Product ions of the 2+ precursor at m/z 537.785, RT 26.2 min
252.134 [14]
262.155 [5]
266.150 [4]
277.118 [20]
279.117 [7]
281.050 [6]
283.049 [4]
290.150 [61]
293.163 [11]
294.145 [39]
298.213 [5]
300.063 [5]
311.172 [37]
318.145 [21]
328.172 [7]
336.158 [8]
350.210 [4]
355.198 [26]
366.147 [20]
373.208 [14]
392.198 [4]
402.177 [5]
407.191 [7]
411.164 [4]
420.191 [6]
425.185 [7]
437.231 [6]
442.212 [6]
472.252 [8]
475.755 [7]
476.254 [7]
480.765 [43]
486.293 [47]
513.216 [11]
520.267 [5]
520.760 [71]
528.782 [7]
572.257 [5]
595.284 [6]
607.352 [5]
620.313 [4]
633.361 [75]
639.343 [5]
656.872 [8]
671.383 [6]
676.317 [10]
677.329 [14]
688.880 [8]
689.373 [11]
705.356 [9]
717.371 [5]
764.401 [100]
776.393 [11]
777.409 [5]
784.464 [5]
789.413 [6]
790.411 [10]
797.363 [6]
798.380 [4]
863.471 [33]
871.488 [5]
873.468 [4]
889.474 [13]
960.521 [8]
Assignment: NPVMFLEPK, 0.99
Intensity explained: 51%
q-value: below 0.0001
Source protein: 2-oxoisovalerate dehydrogenase complex, E1 component, beta subunit (MXAN_4565, Q1D3P0)
Protein positions: 158-166
Protein's organism: Myxococcus xanthus
Order not fixed by the main ion series: E7-K9
Annotation:
* 279.12 = int(MF)
* 293.16 = b3-18
* 294.15 = b3-17
* 311.17 = b3
* 328.17 = int(PVM)
* 355.20 = y3-18
* 373.21 = y3
* 392.20 = int(MFL)
* 425.19 = b4-17
* 442.21 = b4
* 472.25 = y8-17^2+
* 480.77 = y8^2+
* 486.29 = y4
* 528.78 = parent-18^2+
* 572.26 = b5-17
* 633.36 = y5
* 764.40 = y6
* 863.47 = y7
* 960.52 = y8

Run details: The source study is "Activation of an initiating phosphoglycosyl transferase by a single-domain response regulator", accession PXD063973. Organism of origin: Myxococcus xanthus DK 1622. Sample conditions: strain: DK1622 background; material: cells. The peptides result from digestion with trypsin. Recorded with HCD fragmentation (instrument: Orbitrap Exploris 480).